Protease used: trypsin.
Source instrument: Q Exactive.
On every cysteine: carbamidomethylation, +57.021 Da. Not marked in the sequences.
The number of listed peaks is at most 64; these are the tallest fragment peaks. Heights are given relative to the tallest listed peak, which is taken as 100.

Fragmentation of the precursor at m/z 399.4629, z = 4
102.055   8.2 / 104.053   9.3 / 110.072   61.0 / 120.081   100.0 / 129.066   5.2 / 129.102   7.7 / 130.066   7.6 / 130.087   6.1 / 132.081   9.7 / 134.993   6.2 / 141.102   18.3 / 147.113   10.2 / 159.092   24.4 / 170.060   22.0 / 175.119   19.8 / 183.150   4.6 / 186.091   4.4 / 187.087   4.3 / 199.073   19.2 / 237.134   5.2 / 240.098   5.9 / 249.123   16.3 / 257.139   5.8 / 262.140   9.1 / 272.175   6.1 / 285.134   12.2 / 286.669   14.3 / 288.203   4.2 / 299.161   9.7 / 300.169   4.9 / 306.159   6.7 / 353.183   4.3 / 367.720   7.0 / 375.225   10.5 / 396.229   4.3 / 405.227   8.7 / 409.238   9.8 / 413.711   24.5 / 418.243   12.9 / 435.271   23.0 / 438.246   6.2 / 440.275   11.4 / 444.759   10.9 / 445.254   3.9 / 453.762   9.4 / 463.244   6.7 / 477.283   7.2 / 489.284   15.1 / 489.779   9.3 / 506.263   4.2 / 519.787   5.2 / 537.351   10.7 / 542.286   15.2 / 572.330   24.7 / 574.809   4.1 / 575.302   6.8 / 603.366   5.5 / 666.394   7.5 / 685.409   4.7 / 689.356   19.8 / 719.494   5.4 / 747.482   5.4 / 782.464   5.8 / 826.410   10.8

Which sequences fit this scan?
  LWEQLVHFHVMR, confident, 99%

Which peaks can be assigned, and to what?
102.055: imm. E
104.053: imm. M
110.072: imm. H
120.081: imm. F
159.092: imm. W
175.119: y1+
237.134: int(VH)
257.139: int(HF-CO)
272.175: a2+
285.134: int(HF)
300.169: b2+
306.159: y2+
405.227: y3+
413.711: y6++
463.244: y7++
519.787: y8++
542.286: y4+
575.302: y9-NH3++
689.356: y5+
826.410: y6+